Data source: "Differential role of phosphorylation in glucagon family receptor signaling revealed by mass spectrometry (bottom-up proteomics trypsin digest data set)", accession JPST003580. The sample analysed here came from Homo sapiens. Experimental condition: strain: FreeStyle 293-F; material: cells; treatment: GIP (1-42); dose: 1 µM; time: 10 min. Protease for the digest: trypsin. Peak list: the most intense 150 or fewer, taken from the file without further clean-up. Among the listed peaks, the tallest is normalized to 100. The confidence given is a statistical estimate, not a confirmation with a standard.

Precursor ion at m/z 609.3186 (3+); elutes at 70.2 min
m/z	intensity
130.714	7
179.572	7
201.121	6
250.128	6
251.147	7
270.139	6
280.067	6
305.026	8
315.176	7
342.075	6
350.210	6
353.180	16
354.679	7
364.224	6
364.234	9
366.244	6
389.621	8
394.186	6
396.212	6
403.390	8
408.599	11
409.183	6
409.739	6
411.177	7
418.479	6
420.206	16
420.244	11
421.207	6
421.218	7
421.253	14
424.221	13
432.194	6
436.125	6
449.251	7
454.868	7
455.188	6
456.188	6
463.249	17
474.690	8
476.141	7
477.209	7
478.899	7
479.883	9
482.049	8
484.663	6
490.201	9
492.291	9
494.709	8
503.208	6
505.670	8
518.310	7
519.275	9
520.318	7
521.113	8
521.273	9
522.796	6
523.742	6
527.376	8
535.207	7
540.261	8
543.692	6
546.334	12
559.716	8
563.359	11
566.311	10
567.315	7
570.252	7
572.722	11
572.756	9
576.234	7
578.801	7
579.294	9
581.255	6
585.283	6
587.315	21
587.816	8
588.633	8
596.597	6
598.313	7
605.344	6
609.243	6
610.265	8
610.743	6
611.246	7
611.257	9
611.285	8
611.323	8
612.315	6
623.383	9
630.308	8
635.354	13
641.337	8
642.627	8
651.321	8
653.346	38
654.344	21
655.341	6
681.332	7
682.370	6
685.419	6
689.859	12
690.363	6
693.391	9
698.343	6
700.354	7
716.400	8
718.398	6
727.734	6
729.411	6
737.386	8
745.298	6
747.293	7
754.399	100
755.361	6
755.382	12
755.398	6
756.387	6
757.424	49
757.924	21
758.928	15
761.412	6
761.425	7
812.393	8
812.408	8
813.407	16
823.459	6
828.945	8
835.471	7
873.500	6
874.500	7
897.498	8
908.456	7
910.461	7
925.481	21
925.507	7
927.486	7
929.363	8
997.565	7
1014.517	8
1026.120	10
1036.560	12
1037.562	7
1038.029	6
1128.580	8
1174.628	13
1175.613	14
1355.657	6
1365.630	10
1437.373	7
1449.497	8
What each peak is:
| m/z | ion |
|---|---|
| 364.234 | int IHI |
| 463.249 | b(7)^2 |
| 566.311 | y(4) |
| 567.315 | y(4)+i |
| 578.801 | b(9)-NH3^2 |
| 585.283 | b(4) |
| 587.315 | b(9)^2 |
| 587.816 | b(9)^2+i |
| 653.346 | y(5) |
| 654.344 | y(5)+i |
| 681.332 | b(5)-NH3 |
| 689.859 | y(11)^2 |
| 690.363 | y(11)^2+i |
| 754.399 | y(6) |
| 755.398 | y(6)+i |
| 812.408 | b(6) |
| 897.498 | a(7) |
| 908.456 | b(7)-NH3 |
| 925.481 | b(7) |
| 1128.580 | y(9) |
Best candidate: (cam)-NYIHINLFTSFMLR
Confidence: 0.35
Other candidates: NYIH(cam)INLFTSFMLR, probability 0.10
These differ only in where the modification sits.
Measured neutral mass: 1824.934 Da